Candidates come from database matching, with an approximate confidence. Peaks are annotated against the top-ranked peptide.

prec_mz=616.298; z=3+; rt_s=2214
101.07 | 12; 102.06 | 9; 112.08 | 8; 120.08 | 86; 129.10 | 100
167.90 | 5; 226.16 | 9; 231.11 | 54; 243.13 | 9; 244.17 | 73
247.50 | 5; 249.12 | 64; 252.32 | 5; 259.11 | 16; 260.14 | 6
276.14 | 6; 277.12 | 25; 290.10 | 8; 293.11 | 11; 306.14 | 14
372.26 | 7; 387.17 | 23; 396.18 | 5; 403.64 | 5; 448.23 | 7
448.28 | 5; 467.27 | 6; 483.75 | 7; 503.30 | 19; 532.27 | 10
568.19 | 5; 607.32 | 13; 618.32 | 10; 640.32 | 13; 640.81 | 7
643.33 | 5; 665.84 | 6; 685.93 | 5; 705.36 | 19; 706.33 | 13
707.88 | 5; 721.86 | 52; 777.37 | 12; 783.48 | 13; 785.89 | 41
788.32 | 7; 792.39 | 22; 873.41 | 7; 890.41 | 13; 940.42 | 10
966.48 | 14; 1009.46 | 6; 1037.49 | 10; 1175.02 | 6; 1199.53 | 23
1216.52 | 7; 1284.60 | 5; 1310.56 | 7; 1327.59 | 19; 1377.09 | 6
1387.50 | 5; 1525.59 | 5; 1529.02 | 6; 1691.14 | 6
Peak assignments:
101.07,Q immonium
102.06,a1
120.08,F immonium
129.10,y1-H2O
226.16,y2-H2O
244.17,y2
249.12,a2
259.11,b2-H2O
260.14,int MK
276.14,int FQ
277.12,b2
290.10,int SSD
372.26,y3
387.17,b3-H2O
448.23,int QYR
503.30,y4
618.32,y5
640.32,y11²⁺
705.36,y6
706.33,b5-H2O
721.86,y12²⁺
777.37,y13-NH3²⁺
785.89,y13²⁺
792.39,y7
890.41,b7-H2O
1009.46,y9-NH3
1037.49,b8-H2O
Putative peptide: EFQYRPSFSSDMKPK (prob. 0.99)
Elemental formula: C83H123N21O25S; Calculated monoisotopic mass: 1845.8720 Da; Share of listed intensity explained: 67%; Source protein: Liver carboxylesterase 1 (CES1, P23141); Organism: Homo sapiens; Precursor neutral mass: 1845.872 Da; Order not fixed by the main ion series: E1-F2, R5-F8, P14-K15

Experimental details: The sample material stems from Homo sapiens. Precursors were fragmented using HCD.